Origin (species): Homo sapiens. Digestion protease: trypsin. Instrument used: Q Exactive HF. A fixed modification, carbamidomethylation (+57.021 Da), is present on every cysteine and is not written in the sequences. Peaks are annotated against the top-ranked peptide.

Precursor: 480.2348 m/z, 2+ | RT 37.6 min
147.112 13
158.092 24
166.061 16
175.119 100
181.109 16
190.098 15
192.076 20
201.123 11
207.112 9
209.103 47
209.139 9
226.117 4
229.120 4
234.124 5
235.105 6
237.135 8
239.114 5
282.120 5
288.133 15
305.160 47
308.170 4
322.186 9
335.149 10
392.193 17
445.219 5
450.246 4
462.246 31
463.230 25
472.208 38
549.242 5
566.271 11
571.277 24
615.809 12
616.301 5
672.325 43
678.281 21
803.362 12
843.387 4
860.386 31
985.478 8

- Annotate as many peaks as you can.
  175.119: y1; 672.325: y5; 472.208: y3; 860.386: y7; 571.277: y4; 158.092: y1-NH3; 288.133: b3; 803.362: y6; 201.123: internal TV; 335.149: y2; 209.139: internal VH-CO; 237.135: internal VH

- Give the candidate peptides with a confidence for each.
  VGMTVHCR, probability 90%